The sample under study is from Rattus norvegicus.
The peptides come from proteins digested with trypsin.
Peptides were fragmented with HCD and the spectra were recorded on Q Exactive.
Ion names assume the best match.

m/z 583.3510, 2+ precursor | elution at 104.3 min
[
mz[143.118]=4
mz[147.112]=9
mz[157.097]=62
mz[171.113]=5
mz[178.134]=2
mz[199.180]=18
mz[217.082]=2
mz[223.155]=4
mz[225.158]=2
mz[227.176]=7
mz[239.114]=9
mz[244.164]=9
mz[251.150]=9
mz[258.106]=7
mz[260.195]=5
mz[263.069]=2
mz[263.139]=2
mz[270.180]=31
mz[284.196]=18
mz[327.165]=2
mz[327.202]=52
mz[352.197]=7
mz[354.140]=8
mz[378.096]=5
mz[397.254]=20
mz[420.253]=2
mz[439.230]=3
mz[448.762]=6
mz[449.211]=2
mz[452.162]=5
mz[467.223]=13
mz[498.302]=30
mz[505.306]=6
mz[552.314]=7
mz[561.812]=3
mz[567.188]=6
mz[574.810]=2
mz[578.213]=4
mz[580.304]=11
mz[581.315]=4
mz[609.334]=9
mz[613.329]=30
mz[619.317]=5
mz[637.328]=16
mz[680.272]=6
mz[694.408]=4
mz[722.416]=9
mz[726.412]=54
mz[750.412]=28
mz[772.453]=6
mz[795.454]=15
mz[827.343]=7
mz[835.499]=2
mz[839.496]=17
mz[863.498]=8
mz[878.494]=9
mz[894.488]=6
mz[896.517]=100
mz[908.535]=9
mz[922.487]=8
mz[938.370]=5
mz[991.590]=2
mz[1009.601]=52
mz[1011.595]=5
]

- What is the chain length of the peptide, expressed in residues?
  Length: 10 residues.

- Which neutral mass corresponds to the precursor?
  1164.687 Da, which is the difference m/z − 1.00728 multiplied by 2.

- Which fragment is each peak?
  * 147.112 = y_1+
* 260.195 = y_2+
* 397.254 = y_3+
* 498.302 = y_4+
* 613.329 = y_5+
* 726.412 = y_6+
* 839.496 = y_7+
* 420.253 = y_7++
* 896.517 = y_8+
* 448.762 = y_8++
* 1009.601 = y_9+
* 505.306 = y_9++
* 157.097 = b_1+
* 270.180 = b_2+
* 327.202 = b_3+
* 991.590 = y_9-H2O+
* 143.118 = internal LG-CO
* 171.113 = internal LG
* 199.180 = internal LL-CO
* 217.082 = internal DT
* 223.155 = internal HL-CO
* 227.176 = internal LL
* 239.114 = internal TH
* 251.150 = internal HL
* 284.196 = internal LGL
* 352.197 = internal THL
* 354.140 = internal DTH
* 467.223 = internal LDTH

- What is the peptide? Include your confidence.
    [Carbamyl]-ILGLLDTHLK | 85%